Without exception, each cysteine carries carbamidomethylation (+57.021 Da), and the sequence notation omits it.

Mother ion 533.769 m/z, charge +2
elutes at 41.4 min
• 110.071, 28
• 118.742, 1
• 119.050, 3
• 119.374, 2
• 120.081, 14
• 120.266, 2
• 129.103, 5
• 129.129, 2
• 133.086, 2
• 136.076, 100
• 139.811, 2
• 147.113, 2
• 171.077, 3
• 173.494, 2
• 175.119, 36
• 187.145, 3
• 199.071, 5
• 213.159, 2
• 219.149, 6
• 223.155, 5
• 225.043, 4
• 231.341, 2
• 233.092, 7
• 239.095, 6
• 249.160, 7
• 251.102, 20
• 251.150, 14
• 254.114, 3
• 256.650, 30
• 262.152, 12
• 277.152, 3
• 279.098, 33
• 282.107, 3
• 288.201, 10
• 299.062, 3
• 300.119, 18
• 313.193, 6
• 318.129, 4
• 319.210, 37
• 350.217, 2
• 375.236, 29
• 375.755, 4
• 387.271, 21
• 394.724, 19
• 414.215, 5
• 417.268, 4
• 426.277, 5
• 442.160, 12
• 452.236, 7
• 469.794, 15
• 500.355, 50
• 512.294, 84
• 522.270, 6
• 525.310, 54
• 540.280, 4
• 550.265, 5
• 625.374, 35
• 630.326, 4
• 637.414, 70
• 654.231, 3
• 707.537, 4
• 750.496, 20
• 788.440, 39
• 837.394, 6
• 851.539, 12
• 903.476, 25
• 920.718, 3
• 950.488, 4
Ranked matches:
#1 YDYLHLSR - firm, 99%
PTMs: none
Formula: C49H71N13O14
Protein: Platelet-activating factor acetylhydrolase IB subunit alpha1 (PAFAH1B3, Q15102)
Position in protein: 191-198
Order taken from the database: none
Fragment annotation: 110.071: immonium H, 136.076: immonium Y, 175.119: y1, 223.155: internal-LH-CO, 249.160: internal-YL-CO, 251.102: a2, 251.150: internal-LH, 256.650: y4^2+, 262.152: y2, 277.152: internal-YL, 279.098: b2, 313.193: y5^2+, 375.236: y3, 394.724: y6^2+, 414.215: internal-YLH, 442.160: b3, 452.236: y7^2+, 512.294: y4, 625.374: y5, 788.440: y6, 903.476: y7

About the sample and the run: The sample analysed here came from Homo sapiens. Peptide fragmentation: HCD.